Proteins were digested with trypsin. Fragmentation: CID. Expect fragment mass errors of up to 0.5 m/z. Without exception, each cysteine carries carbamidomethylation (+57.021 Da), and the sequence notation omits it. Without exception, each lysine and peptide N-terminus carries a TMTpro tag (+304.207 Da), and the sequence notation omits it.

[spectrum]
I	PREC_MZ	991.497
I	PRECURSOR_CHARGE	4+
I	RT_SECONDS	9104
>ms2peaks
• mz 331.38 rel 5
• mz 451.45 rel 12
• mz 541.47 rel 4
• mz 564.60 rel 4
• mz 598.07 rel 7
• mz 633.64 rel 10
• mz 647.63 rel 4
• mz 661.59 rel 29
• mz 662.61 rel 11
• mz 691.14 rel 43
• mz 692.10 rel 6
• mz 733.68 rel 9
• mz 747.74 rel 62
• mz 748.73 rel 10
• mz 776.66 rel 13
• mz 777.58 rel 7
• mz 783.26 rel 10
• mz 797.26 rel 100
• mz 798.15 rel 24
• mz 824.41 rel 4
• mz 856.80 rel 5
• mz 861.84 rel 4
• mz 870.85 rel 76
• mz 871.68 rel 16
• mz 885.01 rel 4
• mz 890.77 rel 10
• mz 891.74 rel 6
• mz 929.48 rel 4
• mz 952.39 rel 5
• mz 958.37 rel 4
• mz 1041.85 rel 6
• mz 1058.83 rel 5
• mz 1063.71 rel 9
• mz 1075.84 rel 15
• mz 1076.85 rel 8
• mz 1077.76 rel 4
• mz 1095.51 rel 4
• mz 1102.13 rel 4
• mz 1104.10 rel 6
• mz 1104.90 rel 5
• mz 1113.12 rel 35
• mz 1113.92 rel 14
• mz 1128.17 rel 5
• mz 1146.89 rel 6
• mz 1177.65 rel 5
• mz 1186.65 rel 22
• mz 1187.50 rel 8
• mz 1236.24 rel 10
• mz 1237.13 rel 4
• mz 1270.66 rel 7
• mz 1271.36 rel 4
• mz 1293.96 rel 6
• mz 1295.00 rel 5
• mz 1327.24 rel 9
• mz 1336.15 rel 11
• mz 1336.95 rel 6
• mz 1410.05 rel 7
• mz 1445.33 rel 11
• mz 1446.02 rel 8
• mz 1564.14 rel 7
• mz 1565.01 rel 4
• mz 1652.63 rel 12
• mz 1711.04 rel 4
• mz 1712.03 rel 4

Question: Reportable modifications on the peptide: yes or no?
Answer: The answer is no.

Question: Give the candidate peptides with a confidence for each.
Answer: MYHDDDLADLVFPSSATADTSIFAGQNDPLK [99%]

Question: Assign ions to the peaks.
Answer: 451.45 y1, 564.60 y2, 661.59 y3, 331.38 y3^2, 776.66 y4, 890.77 y5, 1075.84 y7, 1146.89 y8, 1293.96 y9, 647.63 y9^2, 541.47 b6^2, 598.07 b7^2, 633.64 b8^2, 691.14 b9^2, 797.26 b11^2, 870.85 b12^2, 1041.85 b16^2, 747.74 b10^2 or y11^2, 662.61 y3 iso1, 777.58 y4 iso1, 891.74 y5 iso1, 1076.85 y7 iso1, 1295.00 y9 iso1

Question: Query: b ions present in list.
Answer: b6, b7, b8, b9, b11, b12 and b16.

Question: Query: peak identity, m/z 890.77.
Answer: Peak at m/z 890.77, assigned y5: the last 5 residues (NDPLK), charge 1+.

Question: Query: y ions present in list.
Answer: y1, y2, y3, y4, y5, y7, y8 and y9.

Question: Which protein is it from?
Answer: Microtubule-associated protein 4 (MAP4, P27816), residues 143 to 173.